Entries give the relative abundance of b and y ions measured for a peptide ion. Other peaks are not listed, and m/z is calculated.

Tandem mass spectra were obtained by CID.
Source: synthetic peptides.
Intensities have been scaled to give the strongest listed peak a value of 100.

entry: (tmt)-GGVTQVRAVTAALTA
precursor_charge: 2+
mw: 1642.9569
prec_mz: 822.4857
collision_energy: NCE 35
mzs: [287.192, 344.213, 443.282, 464.282, 486.795, 499.801, 544.329, 547.309, 549.335, 550.825, 599.859, 601.349, 635.377, 646.377, 650.883, 670.896, 672.388, 679.394, 717.414, 727.438, 771.456, 777.962, 873.515, 927.557, 972.584, 998.594, 1097.663, 1100.642, 1198.711, 1201.690, 1269.748, 1300.758, 1340.785, 1357.780, 1453.869]
intensities: [2, 2, 8, 6, 1, 3, 4, 2, 5, 1, 9, 2, 47, 1, 2, 99, 22, 3, 2, 100, 14, 89, 5, 2, 5, 2, 7, 4, 4, 9, 7, 3, 10, 3, 5]
assignment: ["b1+", "b2+", "b3+", "b7++", "y10++", "b8++", "b4+", "y6+", "b9++", "y11++", "b10++", "y12++", "b11++", "y7+", "y13++", "b12++", "b5+", "y14++", "y8+", "b13++", "b6+", "b14++", "y9+", "b7+", "y10+", "b8+", "b9+", "y11+", "b10+", "y12+", "b11+", "y13+", "b12+", "y14+", "b13+"]

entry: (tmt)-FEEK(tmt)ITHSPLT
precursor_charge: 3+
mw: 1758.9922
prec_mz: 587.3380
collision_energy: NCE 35
mzs: [330.202, 417.234, 496.794, 506.281, 553.337, 554.293, 603.860, 627.866, 635.324, 672.390, 715.906, 820.974]
intensities: [9, 5, 3, 2, 13, 3, 11, 2, 1, 21, 100, 1]
assignment: ["y3+", "y4+", "b4++", "b2+", "b5++", "y5+", "b6++", "y9++", "b3+", "b7++", "b8++", "b10++"]

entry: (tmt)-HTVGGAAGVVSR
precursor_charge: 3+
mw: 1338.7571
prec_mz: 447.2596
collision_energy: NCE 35
mzs: [175.119, 184.118, 230.648, 234.642, 259.158, 262.151, 284.176, 294.677, 312.687, 330.195, 341.198, 358.706, 361.219, 367.229, 376.716, 387.217, 412.235, 436.751, 440.746, 460.288, 468.277, 487.275, 490.280, 517.309, 539.814, 567.345, 583.330, 588.346, 624.367, 659.383, 681.388, 716.405, 752.425, 773.426, 823.462, 880.484]
intensities: [11, 1, 7, 3, 2, 14, 12, 5, 7, 2, 28, 4, 31, 12, 100, 9, 75, 14, 53, 13, 9, 3, 10, 69, 8, 10, 10, 30, 4, 3, 4, 5, 4, 33, 1, 1]
assignment: ["y1+", "b1++", "y4++", "b2++", "y5++", "y2+", "b3++", "y6++", "b4++", "y7++", "b5++", "y8++", "y3+", "b1+", "b6++", "y9++", "b7++", "y10++", "b8++", "y4+", "b2+", "y11++", "b9++", "y5+", "b10++", "b3+", "b11++", "y6+", "b4+", "y7+", "b5+", "y8+", "b6+", "y9+", "b7+", "b8+"]